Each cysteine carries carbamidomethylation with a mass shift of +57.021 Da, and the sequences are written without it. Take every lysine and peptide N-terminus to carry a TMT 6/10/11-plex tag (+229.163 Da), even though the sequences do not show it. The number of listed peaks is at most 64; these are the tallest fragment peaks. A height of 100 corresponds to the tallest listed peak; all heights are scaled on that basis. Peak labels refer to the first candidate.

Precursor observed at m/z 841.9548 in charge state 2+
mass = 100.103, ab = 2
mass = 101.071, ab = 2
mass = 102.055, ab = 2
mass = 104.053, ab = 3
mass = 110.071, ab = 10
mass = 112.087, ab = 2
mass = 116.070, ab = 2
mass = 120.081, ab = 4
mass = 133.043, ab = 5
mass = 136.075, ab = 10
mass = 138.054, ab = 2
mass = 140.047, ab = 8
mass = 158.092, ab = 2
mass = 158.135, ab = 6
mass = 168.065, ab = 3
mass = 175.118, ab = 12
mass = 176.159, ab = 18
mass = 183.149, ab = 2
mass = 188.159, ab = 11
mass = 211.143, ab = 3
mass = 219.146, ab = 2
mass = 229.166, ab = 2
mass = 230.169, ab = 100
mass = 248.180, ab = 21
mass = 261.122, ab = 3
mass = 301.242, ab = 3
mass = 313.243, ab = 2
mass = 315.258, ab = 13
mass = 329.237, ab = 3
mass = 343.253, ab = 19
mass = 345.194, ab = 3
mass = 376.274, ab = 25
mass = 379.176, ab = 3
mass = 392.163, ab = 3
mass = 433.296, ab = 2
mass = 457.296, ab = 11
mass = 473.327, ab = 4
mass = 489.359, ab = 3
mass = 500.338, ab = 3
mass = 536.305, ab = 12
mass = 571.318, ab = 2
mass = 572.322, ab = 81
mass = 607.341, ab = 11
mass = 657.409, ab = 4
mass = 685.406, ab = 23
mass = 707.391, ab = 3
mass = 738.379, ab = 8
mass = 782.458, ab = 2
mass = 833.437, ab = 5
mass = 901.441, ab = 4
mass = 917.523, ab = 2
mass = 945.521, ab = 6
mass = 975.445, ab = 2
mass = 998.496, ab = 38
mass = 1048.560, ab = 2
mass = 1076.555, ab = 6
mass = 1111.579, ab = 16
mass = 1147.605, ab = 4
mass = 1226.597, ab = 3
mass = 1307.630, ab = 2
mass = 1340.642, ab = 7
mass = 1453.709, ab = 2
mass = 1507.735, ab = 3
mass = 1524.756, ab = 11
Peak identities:
376.274 y1 +K
536.305 y2 +C
607.341 y3 +A
738.379 y4 +M
901.441 y5 +Y
998.496 y6 +P
1111.579 y7 +L
1226.597 y8 +D
1340.642 y9 +N
343.253 b1 +L
457.296 b2 +N
572.322 b3 +D
685.406 b4 +L
782.458 b5 +P
945.521 b6 +Y
1076.555 b7 +M
1147.605 b8 +A
1307.630 b9 +C
315.258 a1
657.409 a4
917.523 a6
1048.560 a7
833.437 parent-NH3^2+
183.149 internal LP-CO
211.143 internal LP
261.122 internal PY
392.163 internal PYM
104.053 Imm-M
133.043 Imm-C(cam)
136.075 Imm-Y
230.169 cleaved tag
Proposed peptides:
#1 LNDLPYMACK, probability 0.99
Calculated monoisotopic mass: 1681.8937 Da | Error: +0.8 ppm | Bonds covered: 9 of 9 | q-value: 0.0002 | Source protein: VWFA domain-containing protein (NEMVEDRAFT_v1g237773, A7RF21) | Location: 122-131 | Organism: Nematostella vectensis | Neutral mass: 1681.895 Da

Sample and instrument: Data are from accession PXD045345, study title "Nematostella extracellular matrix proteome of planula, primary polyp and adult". The sample is from Nematostella vectensis. Sample details: material: decellularized mesoglea (extracellular matrix). Proteolysis was carried out with trypsin. Analysis was carried out on Q Exactive.